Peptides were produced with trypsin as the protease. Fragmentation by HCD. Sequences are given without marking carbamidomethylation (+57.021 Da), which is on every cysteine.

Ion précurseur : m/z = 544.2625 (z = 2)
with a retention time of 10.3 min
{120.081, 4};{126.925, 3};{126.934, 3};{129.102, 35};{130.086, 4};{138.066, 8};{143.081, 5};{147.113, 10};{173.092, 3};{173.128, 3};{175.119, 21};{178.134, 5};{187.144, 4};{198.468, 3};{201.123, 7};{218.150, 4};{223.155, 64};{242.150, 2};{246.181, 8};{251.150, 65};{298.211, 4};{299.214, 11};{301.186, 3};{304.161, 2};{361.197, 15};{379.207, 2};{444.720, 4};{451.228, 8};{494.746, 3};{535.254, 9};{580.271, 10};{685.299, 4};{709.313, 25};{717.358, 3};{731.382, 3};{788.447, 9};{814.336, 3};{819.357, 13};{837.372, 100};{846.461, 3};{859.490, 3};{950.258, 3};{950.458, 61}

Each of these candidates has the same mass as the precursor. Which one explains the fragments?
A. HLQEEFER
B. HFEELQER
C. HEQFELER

HLQEEFER, candidate A. The matched b and y ions number 9 for A, 3 for B and 3 for C.

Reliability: secure
Peak identities: y_1 = 175.119, y_2 = 304.161, y_3 = 451.228, y_4 = 580.271, y_5 = 709.313, y_6 = 837.372, y_7 = 950.458, b_2 = 251.150, b_3 = 379.207, y_6-H2O = 819.357, b_3-H2O = 361.197, a_2 = 223.155, precursor-H2O++ = 535.254, int LQ = 242.150, imm. F = 120.081